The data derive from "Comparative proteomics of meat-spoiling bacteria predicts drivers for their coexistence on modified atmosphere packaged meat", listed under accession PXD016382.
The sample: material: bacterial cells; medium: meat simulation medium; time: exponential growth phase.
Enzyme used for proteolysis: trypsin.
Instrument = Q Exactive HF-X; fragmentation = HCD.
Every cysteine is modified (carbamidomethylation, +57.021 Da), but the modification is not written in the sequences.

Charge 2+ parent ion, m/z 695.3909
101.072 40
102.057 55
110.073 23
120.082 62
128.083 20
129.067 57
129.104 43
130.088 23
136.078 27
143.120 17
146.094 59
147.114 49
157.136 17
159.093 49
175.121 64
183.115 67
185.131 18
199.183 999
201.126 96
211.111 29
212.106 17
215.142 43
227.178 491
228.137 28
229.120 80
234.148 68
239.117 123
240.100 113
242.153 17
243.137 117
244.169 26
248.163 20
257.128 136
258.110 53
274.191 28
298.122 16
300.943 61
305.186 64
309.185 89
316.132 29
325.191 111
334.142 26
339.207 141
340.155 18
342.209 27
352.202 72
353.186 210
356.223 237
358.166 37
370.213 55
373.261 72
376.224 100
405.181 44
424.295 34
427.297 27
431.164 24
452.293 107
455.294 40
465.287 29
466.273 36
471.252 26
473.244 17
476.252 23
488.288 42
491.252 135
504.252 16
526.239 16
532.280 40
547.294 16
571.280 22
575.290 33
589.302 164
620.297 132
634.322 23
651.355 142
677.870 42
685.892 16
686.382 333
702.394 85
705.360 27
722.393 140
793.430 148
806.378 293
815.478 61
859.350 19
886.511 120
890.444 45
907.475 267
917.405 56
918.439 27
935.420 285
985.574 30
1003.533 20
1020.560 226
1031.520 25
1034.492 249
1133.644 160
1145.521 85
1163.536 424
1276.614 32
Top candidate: QQILNAAYDVVR
Reliability: 99%
Molecular formula: C61H100N18O19
Backbone bonds with an ion: 10 of 11
Protein match: TetR/AcrR family transcriptional regulator (RAK27_08255, A0AAW9JSY9)
Position in protein: 10-21
Order taken from the database: none
Peak assignments: 686.382 = precursor-H2O^2 | 907.475 = y(8) | 1020.560 = y(9) | 353.186 = b(3)-NH3 | 1133.644 = y(10) | 793.430 = y(7) | 651.355 = y(5) | 722.393 = y(6) | 257.128 = b(2) | 239.117 = b(2)-H2O | 240.100 = b(2)-NH3 | 373.261 = y(3) | 352.202 = b(3)-H2O | 175.121 = y(1) | 370.213 = b(3) | 890.444 = y(8)-NH3 | 488.288 = y(4) | 101.072 = a(1) | 466.273 = b(4)-NH3 | 465.287 = b(4)-H2O | 274.191 = y(2) | 705.360 = y(6)-NH3 | 136.078 = imm. Y | 634.322 = y(5)-NH3 | 1003.533 = y(9)-NH3
Apparently also in the isolation window: LIEVEWEDAASK, 2+, precursor 695.36. Ions: 147.114 = y(1) | 227.178 = b(2) | 234.148 = y(2) | 305.186 = y(3) | 356.223 = b(3) | 376.224 = y(4) | 455.294 = b(4) | 491.252 = y(5) | 620.297 = y(6) | 806.378 = y(7) | 935.420 = y(8) | 1034.492 = y(9) | 1163.536 = y(10) | 1276.614 = y(11)